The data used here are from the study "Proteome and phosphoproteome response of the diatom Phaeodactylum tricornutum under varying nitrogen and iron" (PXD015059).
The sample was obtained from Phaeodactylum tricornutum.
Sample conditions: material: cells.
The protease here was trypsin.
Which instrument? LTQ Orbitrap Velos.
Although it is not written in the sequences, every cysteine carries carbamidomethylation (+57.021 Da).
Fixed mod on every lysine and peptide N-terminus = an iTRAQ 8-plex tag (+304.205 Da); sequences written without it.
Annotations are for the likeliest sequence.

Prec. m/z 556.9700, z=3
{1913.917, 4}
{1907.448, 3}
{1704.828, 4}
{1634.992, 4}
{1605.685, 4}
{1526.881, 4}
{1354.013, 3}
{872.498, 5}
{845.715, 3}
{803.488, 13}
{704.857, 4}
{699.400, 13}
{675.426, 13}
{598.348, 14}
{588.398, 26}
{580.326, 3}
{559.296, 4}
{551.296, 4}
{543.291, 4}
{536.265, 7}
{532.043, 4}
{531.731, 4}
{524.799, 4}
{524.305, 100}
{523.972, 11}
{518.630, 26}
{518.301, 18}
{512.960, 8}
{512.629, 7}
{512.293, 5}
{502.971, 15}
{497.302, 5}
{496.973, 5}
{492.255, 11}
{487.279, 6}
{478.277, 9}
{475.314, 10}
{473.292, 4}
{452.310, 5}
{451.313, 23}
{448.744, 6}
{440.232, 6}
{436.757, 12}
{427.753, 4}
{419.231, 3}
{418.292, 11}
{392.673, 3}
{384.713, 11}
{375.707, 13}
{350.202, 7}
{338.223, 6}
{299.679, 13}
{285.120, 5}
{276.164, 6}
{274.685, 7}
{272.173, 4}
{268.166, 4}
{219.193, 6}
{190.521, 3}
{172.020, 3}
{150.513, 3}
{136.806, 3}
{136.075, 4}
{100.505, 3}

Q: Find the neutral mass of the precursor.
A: 1667.888 Da; that is (m/z − 1.00728) times 3.

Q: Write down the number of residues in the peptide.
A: Residue count: 9.

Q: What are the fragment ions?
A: 451.31 [y1 +K], 598.35 [y2 +M(ox)], 299.68 [y2 2+], 699.40 [y3 +T], 350.20 [y3 2+], 418.29 [b1 +L], 475.31 [b2 +G], 588.40 [b3 +L], 675.43 [b4 +S], 803.49 [b5 +Q], 384.71 [y4-H3PO4 2+], 448.74 [y5-H3PO4 2+], 492.26 [y6-H3PO4 2+], 872.50 [b6-H3PO4], 524.31 [p-H3PO4 3+], 551.30 [p-NH3 3+]

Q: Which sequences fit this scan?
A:
1) LGLSQS(ph)TM(ox)K	highly likely, 90%

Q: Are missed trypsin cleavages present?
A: Zero.

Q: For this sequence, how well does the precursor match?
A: That is an error of +6.2 ppm, since the calculated m/z is 556.9666.

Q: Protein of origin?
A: Golgi SNAP receptor complex member 2 (PTTT1_LOCUS6513, A0A8J9X0A9), residues 168 to 176.